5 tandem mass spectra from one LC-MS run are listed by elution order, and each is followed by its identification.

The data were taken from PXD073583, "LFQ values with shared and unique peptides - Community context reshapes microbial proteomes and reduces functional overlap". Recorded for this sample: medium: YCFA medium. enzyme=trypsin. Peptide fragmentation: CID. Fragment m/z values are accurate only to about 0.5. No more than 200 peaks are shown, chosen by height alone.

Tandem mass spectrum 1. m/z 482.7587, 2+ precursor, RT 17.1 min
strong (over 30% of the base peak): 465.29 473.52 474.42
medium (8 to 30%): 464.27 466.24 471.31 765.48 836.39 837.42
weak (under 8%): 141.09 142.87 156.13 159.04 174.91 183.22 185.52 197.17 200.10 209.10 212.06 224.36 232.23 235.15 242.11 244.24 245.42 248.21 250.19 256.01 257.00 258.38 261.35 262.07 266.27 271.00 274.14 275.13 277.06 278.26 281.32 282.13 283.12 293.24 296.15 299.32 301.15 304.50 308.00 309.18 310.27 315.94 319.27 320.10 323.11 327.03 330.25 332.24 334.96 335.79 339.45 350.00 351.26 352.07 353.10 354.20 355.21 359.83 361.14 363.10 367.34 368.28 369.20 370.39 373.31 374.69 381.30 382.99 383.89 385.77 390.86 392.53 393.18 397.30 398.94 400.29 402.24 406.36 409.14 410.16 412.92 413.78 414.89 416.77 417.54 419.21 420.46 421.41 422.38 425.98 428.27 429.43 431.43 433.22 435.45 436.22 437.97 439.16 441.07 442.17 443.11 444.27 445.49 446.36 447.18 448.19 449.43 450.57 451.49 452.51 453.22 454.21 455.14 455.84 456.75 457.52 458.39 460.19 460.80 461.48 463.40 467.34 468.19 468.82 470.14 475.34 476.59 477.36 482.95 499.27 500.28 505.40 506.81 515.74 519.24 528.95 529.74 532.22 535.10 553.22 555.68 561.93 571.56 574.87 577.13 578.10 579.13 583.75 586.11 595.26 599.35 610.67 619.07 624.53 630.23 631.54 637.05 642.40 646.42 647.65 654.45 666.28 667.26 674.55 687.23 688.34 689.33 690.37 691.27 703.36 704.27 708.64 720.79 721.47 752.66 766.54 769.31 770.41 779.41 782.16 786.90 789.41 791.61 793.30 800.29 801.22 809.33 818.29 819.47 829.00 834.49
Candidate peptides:
1) KAVAEFGDK	high
Mass error: +0.3 ppm
Interpreted peaks:
466.24  y4
595.26  y5
666.28  y6
765.48  y7
836.39  y8
499.27  b5
282.13  b3-NH3
471.31  a5
473.52  p-H2O++
467.34  y4 isotope
500.28  b5 isotope
667.26  y6 isotope
766.54  y7 isotope
837.42  y8 isotope

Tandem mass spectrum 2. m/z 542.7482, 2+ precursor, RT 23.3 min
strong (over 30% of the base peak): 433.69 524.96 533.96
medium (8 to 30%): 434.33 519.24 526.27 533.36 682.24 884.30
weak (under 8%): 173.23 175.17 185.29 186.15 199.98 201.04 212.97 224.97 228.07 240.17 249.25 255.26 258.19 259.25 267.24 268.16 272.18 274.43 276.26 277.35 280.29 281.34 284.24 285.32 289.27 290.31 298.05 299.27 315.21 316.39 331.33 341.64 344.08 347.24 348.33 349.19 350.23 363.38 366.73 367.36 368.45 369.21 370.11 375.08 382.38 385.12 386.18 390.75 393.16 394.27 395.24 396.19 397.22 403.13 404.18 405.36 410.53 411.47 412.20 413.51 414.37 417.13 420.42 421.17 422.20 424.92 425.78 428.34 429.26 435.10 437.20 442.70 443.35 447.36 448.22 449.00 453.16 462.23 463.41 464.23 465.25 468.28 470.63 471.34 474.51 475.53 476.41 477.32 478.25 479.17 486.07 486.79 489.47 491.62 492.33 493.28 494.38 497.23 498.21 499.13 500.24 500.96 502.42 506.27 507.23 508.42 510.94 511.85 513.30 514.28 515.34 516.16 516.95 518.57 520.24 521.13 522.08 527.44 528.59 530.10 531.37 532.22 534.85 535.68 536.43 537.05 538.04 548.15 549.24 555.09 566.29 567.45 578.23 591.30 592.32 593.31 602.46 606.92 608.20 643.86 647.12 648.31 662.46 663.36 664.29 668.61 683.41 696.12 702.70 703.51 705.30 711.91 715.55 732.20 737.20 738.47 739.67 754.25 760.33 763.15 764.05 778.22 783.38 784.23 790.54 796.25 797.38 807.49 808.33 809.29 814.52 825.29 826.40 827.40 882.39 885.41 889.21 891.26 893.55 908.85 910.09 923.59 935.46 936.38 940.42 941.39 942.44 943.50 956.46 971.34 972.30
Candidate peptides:
1) ISTTYN(+0.98)DNR	high
Mass error: -1.3 ppm
Interpreted peaks:
289.27  y2
519.24  y4
682.24  y5
783.38  y6
884.30  y7
442.70  y7++
971.34  y8
201.04  b2
403.13  b4
566.29  b5
796.25  b7
433.69  y7-H2O++
663.36  b6-H2O
533.96  p-H2O++
520.24  y4 isotope
567.45  b5 isotope
664.29  b6-H2O isotope
683.41  y5 isotope
784.23  y6 isotope
797.38  b7 isotope
885.41  y7 isotope
972.30  y8 isotope

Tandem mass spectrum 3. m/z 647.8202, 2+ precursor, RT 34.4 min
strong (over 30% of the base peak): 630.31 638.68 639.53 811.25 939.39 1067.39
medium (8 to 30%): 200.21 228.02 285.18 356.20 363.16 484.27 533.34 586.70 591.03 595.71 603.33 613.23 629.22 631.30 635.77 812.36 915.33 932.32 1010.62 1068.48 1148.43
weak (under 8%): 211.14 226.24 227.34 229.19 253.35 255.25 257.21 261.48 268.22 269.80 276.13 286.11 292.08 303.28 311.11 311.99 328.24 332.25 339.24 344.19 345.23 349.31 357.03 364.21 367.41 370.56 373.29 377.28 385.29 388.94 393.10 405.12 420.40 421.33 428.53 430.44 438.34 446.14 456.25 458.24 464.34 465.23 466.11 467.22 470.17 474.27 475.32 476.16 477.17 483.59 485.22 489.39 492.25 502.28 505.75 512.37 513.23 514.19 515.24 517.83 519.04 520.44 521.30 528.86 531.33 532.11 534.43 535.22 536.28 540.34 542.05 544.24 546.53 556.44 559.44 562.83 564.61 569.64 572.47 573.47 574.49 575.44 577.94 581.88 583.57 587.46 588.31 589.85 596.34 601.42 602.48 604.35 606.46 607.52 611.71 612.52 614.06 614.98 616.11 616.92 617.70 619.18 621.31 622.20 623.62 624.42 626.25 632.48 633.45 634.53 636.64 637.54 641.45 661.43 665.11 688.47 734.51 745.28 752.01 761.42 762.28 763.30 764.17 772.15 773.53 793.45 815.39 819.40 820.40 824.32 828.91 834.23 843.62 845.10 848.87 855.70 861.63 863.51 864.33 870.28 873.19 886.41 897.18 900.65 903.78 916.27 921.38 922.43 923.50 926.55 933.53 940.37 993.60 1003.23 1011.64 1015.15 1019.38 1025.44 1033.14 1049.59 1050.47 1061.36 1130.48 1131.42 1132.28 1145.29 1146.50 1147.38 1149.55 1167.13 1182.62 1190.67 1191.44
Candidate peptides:
1) NLGAQYN(+0.98)GISEK	fairly high
Mass error: +4.4 ppm
Interpreted peaks:
363.16  y3
476.16  y4
533.34  y5
811.25  y7
939.39  y8
1010.62  y9
1067.39  y10
591.03  y11++
228.02  b2
285.18  b3
356.20  b4
484.27  b5
762.28  b7
819.40  b8
932.32  b9
1019.38  b10
1148.43  b11
458.24  y4-H2O
921.38  y8-H2O
268.22  b3-NH3
339.24  b4-NH3
466.11  b5-H2O
467.22  b5-NH3
629.22  b6-H2O
915.33  b9-NH3
1131.42  b11-NH3
200.21  a2
328.24  a4
630.31  b6-NH3 or y6-H2O
638.68  p-H2O++
357.03  b4 isotope
364.21  y3 isotope
485.22  b5 isotope
763.30  b7 isotope
812.36  y7 isotope
820.40  b8 isotope
916.27  b9-NH3 isotope
940.37  y8 isotope
1011.64  y9 isotope
1068.48  y10 isotope
1132.28  b11-NH3 isotope
1149.55  b11 isotope

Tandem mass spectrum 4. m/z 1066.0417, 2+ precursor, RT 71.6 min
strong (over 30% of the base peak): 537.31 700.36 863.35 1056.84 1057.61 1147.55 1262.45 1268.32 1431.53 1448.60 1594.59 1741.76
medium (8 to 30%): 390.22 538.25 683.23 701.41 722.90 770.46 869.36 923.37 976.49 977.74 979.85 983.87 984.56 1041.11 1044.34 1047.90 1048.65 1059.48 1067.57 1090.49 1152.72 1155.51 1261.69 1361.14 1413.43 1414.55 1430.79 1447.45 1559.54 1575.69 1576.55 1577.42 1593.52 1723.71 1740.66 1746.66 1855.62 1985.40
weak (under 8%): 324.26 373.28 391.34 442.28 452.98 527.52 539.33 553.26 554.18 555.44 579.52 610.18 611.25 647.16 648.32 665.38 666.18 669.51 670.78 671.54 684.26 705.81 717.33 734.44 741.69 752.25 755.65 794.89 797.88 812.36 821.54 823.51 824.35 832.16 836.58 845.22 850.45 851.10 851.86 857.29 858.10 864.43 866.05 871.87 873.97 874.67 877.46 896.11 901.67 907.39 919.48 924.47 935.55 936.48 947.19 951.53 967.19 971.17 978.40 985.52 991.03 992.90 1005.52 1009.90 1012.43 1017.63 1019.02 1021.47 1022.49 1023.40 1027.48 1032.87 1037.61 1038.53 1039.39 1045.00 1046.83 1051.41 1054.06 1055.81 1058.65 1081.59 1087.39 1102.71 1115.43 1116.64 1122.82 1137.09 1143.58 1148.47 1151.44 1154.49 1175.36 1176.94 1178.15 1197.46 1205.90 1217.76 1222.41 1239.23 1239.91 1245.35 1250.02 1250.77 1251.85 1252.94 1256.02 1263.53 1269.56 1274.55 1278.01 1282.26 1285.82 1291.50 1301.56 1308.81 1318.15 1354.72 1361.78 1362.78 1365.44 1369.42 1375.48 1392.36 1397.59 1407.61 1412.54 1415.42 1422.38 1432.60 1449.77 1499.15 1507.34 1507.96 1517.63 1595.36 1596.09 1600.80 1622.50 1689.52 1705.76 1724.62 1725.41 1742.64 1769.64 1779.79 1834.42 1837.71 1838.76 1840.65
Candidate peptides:
1) TALVGLQSVN(+0.98)GNLYYFNEK	high
Mass error: +2.6 ppm
Interpreted peaks:
390.22  y3
700.36  y5
863.35  y6
976.49  y7
1090.49  y8
1147.55  y9
1262.45  y10
1448.60  y12
1576.55  y13
1746.66  y15
923.37  y16++
979.85  y17++
442.28  b5
683.23  b7
770.46  b8
869.36  b9
984.56  b10
1155.51  b12
1268.32  b13
1431.53  b14
1594.59  b15
1741.76  b16
1855.62  b17
1559.54  y13-NH3
665.38  b7-H2O
666.18  b7-NH3
752.25  b8-H2O
1023.40  b11-H2O
1413.43  b14-H2O
1723.71  b16-H2O
1837.71  b17-H2O
1838.76  b17-NH3
537.31  y4 or b6-H2O
1056.84  p-H2O++
391.34  y3 isotope
684.26  b7 isotope
701.41  y5 isotope
864.43  y6 isotope
985.52  b10 isotope
1148.47  y9 isotope
1263.53  y10 isotope
1414.55  b14-H2O isotope
1432.60  b14 isotope
1449.77  y12 isotope
1577.42  y13 isotope
1742.64  b16 isotope

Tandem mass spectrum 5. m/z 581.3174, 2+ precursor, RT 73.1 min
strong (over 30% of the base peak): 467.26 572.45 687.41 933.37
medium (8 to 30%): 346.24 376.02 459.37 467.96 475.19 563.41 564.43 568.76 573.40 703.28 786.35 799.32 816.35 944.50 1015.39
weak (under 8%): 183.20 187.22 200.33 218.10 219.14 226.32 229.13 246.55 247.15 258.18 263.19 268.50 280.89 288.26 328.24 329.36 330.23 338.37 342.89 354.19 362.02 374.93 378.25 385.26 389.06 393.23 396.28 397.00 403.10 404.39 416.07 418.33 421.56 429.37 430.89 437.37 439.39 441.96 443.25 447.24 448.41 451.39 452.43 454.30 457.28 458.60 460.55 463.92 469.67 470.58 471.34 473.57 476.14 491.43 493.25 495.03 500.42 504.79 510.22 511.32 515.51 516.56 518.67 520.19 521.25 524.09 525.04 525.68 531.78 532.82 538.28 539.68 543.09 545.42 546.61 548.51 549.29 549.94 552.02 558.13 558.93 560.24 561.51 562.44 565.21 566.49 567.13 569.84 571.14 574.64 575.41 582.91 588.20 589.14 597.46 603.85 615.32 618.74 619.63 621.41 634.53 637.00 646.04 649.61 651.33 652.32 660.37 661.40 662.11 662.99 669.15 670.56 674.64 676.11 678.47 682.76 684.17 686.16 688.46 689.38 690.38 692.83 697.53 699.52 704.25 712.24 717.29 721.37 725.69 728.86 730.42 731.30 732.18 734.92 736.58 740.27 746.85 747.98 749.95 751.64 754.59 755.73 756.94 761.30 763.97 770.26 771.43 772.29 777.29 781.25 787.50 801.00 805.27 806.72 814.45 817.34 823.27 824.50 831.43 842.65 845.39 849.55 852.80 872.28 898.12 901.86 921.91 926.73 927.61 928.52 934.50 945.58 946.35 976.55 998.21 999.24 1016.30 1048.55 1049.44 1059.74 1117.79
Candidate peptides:
1) IDFVNNIQAK	high
Mass error: +1.1 ppm
Interpreted peaks:
218.10  y2
346.24  y3
459.37  y4
687.41  y6
786.35  y7
933.37  y8
467.26  y8++
1048.55  y9
229.13  b2
376.02  b3
475.19  b4
589.14  b5
703.28  b6
816.35  b7
944.50  b8
1015.39  b9
328.24  y3-H2O
457.28  b4-H2O
571.14  b5-H2O
799.32  b7-NH3
447.24  a4
572.45  p-H2O++
460.55  y4 isotope
476.14  b4 isotope
688.46  y6 isotope
704.25  b6 isotope
787.50  y7 isotope
817.34  b7 isotope
934.50  y8 isotope
945.58  b8 isotope
1016.30  b9 isotope
1049.44  y9 isotope